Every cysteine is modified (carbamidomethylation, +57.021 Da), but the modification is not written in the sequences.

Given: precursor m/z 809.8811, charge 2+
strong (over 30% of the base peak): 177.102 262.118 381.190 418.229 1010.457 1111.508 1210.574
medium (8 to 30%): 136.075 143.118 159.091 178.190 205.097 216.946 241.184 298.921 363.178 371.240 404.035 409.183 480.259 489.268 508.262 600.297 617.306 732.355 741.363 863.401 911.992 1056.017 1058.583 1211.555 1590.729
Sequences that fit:
#1 GFGFVTFMDQAGVDK (prob. 0.99)
PTMs: none
Molecular formula: C74H107N17O22S
Theoretical neutral mass: 1617.7497 Da
Matched intensity: 66%
Bond coverage: 9 of 14
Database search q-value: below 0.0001
Source protein: RNA-binding protein Musashi homolog 1 (MSI1, O43347)
Ions assigned: y10 (1111.508), b3 (262.118), a2 (177.102), y4 (418.229), y11 (1210.574), a4 (381.190), y9 (1010.457), b2 (205.097), y5 (489.268), y8 (863.401), b4 (409.183), a5 (480.259), b5 (508.262), y6-NH3 (600.297), y7 (732.355)

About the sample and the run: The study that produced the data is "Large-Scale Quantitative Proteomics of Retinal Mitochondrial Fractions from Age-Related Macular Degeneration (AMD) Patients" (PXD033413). This one is from Homo sapiens. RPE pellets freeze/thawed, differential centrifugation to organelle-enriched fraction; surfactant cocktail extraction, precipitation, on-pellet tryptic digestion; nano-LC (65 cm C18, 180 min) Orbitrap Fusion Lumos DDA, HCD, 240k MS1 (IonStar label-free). Conditions of this sample: material: retinal pigment epithelium, organelle-enriched fraction; clinical group: no AMD (Minnesota Grading System stage 1). Digestion was done with trypsin. These spectra were measured on Orbitrap Fusion Lumos.